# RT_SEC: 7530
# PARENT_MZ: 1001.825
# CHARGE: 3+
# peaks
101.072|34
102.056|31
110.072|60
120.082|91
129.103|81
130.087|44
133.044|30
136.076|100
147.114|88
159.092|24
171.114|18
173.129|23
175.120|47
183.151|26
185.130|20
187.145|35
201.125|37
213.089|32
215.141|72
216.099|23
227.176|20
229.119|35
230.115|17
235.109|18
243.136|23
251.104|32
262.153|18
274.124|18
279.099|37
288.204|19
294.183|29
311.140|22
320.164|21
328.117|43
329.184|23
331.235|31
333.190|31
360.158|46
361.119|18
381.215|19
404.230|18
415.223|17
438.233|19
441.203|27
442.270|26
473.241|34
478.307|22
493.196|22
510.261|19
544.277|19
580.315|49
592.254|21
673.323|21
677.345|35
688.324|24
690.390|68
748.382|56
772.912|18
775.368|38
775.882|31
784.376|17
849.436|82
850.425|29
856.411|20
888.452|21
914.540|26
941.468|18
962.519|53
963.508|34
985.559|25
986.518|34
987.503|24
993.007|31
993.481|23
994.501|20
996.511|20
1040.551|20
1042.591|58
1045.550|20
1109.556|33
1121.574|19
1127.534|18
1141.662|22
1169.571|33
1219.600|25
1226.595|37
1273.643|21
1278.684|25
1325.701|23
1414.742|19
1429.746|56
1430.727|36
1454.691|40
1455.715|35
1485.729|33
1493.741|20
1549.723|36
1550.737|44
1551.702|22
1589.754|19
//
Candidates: {"LSLHEPYTVEGVEPDDLM(ox)LTAC(cam)LAASR": "99%"}
Share of listed intensity explained: 35% | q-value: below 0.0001 | Precursor neutral mass: 3002.453 Da | Order not fixed by the main ion series: L1-S2, L3-E5, P6-T8, P14-L17, C22-L23
Ions assigned:
175.12  y(1)
262.15  y(2)
333.19  y(3)
404.23  y(4)
677.35  y(6)
748.38  y(7)
849.44  y(8)
962.52  y(9)
1109.56  y(10)
1549.72  y(14)
775.37  y(14) 2+
201.13  b(2)
580.32  b(5)
941.47  b(8)
1040.55  b(9)
1169.57  b(10)
1226.60  b(11)
1325.70  b(12)
1454.69  b(13)
473.24  y(9)-NH3 2+
1045.55  y(10)-CH4SO
173.13  a(2)
230.12  internal AAS
328.12  internal PDD
441.20  internal VEPD
102.06  imm E
110.07  imm H
133.04  imm C(cam)
136.08  imm Y
1550.74  y(14) iso1

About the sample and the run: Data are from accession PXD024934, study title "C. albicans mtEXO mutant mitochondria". The sample analysed here came from Candida albicans. Experimental condition: material: isolated mitochondria; extract: FASP trypsin digest. Digestion protease: trypsin. These are HCD spectra acquired on LTQ Orbitrap Elite.